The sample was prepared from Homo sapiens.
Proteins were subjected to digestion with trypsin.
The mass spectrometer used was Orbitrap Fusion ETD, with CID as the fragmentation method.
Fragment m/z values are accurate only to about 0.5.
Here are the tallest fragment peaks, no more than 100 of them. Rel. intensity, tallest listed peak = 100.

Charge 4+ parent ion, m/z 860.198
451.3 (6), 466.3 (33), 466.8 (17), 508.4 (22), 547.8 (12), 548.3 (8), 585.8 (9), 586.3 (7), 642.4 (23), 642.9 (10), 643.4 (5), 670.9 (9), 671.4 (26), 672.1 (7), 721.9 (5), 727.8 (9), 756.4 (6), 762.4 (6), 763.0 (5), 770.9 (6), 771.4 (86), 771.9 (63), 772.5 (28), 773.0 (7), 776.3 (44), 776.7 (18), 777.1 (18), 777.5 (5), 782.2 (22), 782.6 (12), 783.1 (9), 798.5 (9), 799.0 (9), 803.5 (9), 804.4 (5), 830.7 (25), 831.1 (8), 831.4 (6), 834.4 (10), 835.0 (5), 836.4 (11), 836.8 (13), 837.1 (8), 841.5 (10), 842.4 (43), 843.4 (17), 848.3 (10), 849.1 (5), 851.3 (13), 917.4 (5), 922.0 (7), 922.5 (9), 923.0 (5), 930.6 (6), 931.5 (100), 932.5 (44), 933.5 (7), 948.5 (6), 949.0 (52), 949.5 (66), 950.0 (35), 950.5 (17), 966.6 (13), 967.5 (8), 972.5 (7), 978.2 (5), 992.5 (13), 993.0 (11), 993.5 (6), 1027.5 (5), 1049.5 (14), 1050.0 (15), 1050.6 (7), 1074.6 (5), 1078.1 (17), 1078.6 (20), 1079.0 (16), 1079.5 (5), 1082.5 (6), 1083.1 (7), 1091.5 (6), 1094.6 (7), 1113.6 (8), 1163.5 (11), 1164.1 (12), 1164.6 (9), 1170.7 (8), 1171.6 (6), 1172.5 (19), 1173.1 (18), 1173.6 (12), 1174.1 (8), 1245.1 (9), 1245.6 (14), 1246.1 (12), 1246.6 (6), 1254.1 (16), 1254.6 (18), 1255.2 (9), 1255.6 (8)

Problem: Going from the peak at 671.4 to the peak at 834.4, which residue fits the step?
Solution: It works out to 163.0, which fits tyrosine (Y) (residue mass 163.1).

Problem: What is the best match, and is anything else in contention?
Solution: (+304.21)-VGNVEYFGLGNSPGFPLQYYPYYGK(+304.21), 99%

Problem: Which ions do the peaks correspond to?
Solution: 451.3 [y1], 466.3 [y5²⁺], 508.4 [y2], 671.4 [y3], 771.4 [b12²⁺], 803.5 [b5], 804.4 [b5 isotope], 834.4 [y4], 922.0 [b15²⁺], 931.5 [y5], 932.5 [y5 isotope], 948.5 [b6-H2O], 949.0 [y13²⁺], 966.6 [b6], 967.5 [b6 isotope], 992.5 [y14²⁺], 1049.5 [y15²⁺], 1078.1 [y16²⁺], 1094.6 [y6], 1113.6 [b7], 1170.7 [b8], 1171.6 [b8 isotope], 1172.5 [b19²⁺], 1254.1 [b20²⁺]

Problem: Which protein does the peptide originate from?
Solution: Sodium/potassium-transporting ATPase subunit beta-1 (ATP1B1, P05026), residues 224 to 248.

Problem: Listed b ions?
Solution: b5, b6, b7, b8, b12, b15, b19 and b20.

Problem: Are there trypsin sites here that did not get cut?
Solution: Count: 0.

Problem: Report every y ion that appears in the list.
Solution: y1, y2, y3, y4, y5, y6, y13, y14, y15 and y16.